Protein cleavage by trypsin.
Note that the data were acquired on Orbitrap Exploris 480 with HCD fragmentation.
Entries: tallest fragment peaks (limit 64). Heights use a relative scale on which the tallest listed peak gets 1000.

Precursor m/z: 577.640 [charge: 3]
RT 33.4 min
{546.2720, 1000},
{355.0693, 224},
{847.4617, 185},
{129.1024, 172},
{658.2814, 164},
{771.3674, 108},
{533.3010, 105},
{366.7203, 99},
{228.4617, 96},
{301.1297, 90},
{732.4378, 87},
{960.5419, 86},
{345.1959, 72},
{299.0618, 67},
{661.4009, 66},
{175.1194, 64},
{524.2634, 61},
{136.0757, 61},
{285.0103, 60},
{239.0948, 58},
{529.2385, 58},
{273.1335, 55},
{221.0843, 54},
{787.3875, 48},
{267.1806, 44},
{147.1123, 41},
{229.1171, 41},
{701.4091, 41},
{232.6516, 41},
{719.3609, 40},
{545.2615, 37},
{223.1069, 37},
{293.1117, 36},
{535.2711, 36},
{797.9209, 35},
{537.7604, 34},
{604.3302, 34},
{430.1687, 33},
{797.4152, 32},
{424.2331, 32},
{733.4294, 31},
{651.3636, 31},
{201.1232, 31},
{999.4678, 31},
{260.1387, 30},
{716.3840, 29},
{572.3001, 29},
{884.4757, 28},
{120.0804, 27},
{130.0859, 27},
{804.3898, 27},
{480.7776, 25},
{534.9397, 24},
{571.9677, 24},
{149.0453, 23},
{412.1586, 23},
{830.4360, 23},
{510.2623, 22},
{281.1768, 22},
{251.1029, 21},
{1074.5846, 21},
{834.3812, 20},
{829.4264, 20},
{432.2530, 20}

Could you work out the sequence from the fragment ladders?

At charge 3+, a precursor m/z of 577.640 gives a neutral mass of 1729.898 Da.

Reading from the C-terminal end, the y series starts at water plus a proton (19.018):
y1 147.1123: +128.0945 = K
y3 432.2530: +285.1407 = a gap that fits E + R, or V + W (order open)
y4 533.3010: +101.0480 = T
y5 661.4009: +128.0999 = K
y6 732.4378: +71.0369 = A
y7 847.4617: +115.0239 = D
y8 960.5419: +113.0802 = L/I
MH+ minus the last y ion: 770.36 = a stretch of undetermined residues

b ladder (N-terminus first), start = proton (1.007):
b2 301.1297: +300.1224 = a gap that fits H + Y, or N + W (order open)
b3 430.1687: +129.0390 = E
b4 529.2385: +99.0698 = V
b5 658.2814: +129.0429 = E
b6 771.3674: +113.0860 = L/I
b8 999.4678: +228.1004 = a gap that fits D + L/I, or E + V, or M + P, or N + N (order open)

Result: [gap 300.1224]EVELLDAKT[gap 285.1407]K, incomplete where a mass is shown. L stands for leucine or isoleucine, which have the same mass.

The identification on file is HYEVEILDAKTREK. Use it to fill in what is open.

Gap 300.1224 -> HY (300.122)
Gap 285.1407 -> RE (285.144)
Total: 1729.900 Da calculated, 1729.898 Da from the precursor.

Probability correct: 0.99
Assigned peaks: 129.1024 -> y1-H2O, 130.0859 -> y1-NH3, 136.0757 -> imm Y, 147.1123 -> y1, 273.1335 -> a2, 301.1297 -> b2, 366.7203 -> y6²⁺, 412.1586 -> b3-H2O, 424.2331 -> y7²⁺, 430.1687 -> b3, 432.2530 -> y3, 480.7776 -> y8²⁺, 529.2385 -> b4, 533.3010 -> y4, 571.9677 -> parent-NH3³⁺, 572.3001 -> parent-NH3³⁺ isotope, 651.3636 -> y11²⁺, 658.2814 -> b5, 661.4009 -> y5, 732.4378 -> y6, 771.3674 -> b6, 797.4152 -> y13²⁺, 797.9209 -> y13²⁺ isotope, 830.4360 -> y7-NH3, 847.4617 -> y7, 960.5419 -> y8, 999.4678 -> b8